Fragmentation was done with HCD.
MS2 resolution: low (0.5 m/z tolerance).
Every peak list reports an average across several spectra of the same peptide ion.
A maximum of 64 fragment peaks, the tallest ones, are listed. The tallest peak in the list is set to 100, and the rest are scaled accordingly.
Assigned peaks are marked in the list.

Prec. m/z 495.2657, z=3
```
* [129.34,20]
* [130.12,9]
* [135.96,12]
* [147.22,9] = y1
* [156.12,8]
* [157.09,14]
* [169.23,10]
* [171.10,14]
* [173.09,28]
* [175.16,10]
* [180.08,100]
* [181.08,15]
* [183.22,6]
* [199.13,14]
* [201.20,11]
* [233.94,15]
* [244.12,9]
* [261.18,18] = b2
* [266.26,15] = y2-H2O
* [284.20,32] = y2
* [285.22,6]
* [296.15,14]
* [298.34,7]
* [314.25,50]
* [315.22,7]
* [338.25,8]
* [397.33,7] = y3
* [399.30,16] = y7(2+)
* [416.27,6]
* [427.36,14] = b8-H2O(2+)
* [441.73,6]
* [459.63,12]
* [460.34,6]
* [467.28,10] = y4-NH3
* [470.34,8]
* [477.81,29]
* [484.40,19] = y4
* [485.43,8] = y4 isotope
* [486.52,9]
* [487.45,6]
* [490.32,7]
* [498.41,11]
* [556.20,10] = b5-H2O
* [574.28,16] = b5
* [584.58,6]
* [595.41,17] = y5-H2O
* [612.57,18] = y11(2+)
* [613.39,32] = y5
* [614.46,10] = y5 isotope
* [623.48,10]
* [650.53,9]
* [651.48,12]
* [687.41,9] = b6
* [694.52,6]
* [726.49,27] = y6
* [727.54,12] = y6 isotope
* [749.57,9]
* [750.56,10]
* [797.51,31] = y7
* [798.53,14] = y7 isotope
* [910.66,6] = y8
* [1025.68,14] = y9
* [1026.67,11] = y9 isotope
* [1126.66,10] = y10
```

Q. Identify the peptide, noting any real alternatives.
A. LM[Oxidation]PTDIAIESLHK
P(correct): 99%

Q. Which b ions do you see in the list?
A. b2, b5 and b6.